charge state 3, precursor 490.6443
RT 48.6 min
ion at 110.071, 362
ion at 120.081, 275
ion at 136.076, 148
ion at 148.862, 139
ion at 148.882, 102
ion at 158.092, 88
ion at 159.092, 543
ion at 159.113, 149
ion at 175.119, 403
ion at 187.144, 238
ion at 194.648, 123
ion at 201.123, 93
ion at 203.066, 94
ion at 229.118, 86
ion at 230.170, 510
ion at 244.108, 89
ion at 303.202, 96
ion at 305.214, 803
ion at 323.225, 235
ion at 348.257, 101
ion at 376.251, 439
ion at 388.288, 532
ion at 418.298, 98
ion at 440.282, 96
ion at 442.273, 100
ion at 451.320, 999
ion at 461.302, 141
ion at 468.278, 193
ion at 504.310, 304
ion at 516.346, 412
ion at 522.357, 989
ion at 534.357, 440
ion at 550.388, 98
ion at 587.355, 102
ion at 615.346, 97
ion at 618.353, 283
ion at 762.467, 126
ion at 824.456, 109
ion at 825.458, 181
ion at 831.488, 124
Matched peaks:
mz,ion
305.214,whole tag
451.320,y1
516.346,b2-H2O
522.357,y2
534.357,b2
762.467,b4
831.488,b5-H2O
First choice: K[TMTpro]TLDSVAK[TMTpro]
Chance of being right: 0.85
Monoisotopic mass: 1468.9110 Da
Error: +0.0 ppm
Matched intensity: 37%
Bonds covered: 4 of 7
Protein match: Prelamin-A/C (Lmna, P48678)
Position in protein: 90-97
Neutral mass: 1468.911 Da
Residues whose order the peaks leave open: K1-T2, L3-D4, S5-V6

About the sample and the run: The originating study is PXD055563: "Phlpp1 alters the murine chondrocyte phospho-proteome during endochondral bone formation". Species of origin: Mus musculus. Recorded for this sample: material: chondrocytes; extract: total protein (unenriched); fraction: 06. The protease used was trypsin. Source instrument: Orbitrap Fusion Lumos.